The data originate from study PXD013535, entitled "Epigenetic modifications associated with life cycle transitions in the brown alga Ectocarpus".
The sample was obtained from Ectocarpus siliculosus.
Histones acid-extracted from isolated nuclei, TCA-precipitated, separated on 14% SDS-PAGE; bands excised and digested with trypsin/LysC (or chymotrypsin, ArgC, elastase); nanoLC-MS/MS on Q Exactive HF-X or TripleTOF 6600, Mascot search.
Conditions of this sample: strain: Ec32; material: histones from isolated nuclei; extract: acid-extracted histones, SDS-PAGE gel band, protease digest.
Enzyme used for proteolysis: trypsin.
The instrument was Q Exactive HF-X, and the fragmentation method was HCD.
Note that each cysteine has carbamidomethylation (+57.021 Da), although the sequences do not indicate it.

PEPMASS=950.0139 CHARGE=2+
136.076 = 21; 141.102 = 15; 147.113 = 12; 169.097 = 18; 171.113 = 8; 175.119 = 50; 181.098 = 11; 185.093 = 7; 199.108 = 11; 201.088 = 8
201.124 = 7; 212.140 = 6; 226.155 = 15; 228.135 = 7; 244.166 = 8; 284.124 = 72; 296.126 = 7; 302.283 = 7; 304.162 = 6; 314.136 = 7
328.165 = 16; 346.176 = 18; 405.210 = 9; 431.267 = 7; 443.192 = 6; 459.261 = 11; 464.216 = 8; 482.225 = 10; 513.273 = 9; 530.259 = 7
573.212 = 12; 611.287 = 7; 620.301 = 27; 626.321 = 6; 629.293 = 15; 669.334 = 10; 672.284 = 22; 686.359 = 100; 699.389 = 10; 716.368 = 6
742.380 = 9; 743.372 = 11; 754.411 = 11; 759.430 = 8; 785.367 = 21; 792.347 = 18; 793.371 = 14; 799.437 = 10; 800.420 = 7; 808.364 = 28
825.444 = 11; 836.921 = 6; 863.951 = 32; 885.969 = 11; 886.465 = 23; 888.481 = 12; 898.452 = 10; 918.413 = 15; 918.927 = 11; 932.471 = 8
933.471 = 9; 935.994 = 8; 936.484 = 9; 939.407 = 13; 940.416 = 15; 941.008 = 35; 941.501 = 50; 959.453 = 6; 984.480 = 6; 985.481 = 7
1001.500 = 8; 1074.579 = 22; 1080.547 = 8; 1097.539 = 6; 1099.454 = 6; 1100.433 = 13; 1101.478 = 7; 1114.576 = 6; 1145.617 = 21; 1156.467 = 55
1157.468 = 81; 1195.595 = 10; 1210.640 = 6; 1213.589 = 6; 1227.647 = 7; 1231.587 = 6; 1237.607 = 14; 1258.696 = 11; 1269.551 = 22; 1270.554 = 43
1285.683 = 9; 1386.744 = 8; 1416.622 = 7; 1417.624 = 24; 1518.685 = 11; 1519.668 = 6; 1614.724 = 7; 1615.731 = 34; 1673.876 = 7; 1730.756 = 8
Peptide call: KPSAEQLASVESIAEAIR
Probability: 0.99
Lower-ranked matches: none found
PTMs: none; Theoretical neutral mass: 1898.0109 Da; Explained intensity: 18%; Bond coverage: 9 of 17; Source protein: Hydroperoxide bicyclase CYP5164A3, mitochondrial (HPB, D8LQS7); Residues: 257-274; Protein's organism: Ectocarpus siliculosus; Neutral mass: 1898.013 Da
Identified fragments: y1 = 175.119, prec-NH3 2+ = 941.501, prec-H2O 2+ = 941.008, y10 = 1074.579, y11 = 1145.617, b2 = 226.155, y8 = 888.481, b8 = 825.444, y12 = 1258.696, b7 = 754.411, y17 2+ = 885.969, b5 = 513.273, y13 = 1386.744, y7 = 759.430, y16 = 1673.876